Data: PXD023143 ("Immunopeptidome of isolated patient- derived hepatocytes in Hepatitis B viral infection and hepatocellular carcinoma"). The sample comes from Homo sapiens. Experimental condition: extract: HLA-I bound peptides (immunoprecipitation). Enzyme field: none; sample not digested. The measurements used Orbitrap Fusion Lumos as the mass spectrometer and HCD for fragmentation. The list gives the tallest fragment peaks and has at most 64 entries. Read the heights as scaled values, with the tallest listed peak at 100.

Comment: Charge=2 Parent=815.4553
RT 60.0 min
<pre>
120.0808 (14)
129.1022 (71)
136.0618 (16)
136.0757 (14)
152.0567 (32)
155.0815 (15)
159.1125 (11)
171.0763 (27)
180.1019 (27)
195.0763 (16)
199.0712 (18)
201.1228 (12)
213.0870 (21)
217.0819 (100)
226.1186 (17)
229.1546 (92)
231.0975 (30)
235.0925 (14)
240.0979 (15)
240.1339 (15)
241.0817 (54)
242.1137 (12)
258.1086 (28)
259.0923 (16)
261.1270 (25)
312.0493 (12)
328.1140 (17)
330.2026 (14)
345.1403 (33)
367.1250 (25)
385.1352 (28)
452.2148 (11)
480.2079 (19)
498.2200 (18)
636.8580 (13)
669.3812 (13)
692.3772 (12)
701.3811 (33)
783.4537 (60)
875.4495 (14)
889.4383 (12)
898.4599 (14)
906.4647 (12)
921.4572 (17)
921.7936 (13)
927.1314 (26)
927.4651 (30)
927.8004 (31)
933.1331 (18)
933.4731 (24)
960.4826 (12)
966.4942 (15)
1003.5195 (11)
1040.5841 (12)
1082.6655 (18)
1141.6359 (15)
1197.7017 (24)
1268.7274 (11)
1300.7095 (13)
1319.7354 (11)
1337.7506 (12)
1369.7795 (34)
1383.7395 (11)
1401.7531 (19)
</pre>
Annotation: y2 +PL at 229.1546, y3 +T at 330.2026, y10 at 1082.6655, y11 +D at 1197.7017, y12 +A at 1268.7274, y13 +T at 1369.7795, b2 +LM(ox) at 261.1270, b12 at 1300.7095, b13 +T at 1401.7531, b13++ at 701.3811, b13-CH4SO at 1337.7506, b13-H2O at 1383.7395, b13-H2O++ at 692.3772, precursor-CH4SO++ at 783.4537, int. ADA at 258.1086
Assignment: LM(ox)TADAAKRLNVTPL
Reliability: 0.90
Formula: C70H124N20O22S
Theoretical neutral mass: 1628.8920 Da
Mass error: +2.5 ppm
Explained intensity: 28%
Bonds covered: 6 of 14
Protein's organism: Homo sapiens
Observed mass: 1628.896 Da
Residues whose order the peaks leave open: L1-M2, A6-V12, P14-L15